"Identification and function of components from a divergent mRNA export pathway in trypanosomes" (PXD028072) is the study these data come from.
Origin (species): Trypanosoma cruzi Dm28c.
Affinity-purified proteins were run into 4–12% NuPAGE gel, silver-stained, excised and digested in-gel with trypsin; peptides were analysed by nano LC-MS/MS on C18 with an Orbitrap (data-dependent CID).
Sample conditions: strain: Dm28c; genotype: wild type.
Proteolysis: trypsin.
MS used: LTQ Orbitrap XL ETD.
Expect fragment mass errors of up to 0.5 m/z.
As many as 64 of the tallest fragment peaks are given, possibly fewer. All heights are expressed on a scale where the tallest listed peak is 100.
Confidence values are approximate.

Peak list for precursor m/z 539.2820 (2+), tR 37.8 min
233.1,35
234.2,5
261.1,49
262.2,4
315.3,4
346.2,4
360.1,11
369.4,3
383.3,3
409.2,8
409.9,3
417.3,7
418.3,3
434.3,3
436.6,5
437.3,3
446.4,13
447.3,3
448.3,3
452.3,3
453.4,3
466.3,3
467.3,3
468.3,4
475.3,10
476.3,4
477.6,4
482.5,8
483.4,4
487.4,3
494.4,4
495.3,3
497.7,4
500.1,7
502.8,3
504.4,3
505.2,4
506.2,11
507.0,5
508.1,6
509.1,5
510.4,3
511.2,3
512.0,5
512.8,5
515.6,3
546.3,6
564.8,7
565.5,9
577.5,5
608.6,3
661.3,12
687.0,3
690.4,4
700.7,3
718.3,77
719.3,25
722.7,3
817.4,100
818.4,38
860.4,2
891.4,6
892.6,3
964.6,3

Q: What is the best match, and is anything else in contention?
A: LFVGDEAQAK
Confidence in the match: 99%

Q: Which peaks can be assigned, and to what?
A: 817.4 y8 | 718.3 y7 | 261.1 b2 | 818.4 y8 iso1 | 233.1 a2 | 719.3 y7 iso1 | 661.3 y6 or b6 | 360.1 b3 | 409.2 y8(2+) | 546.3 y5 | 346.2 y3 | 860.4 b8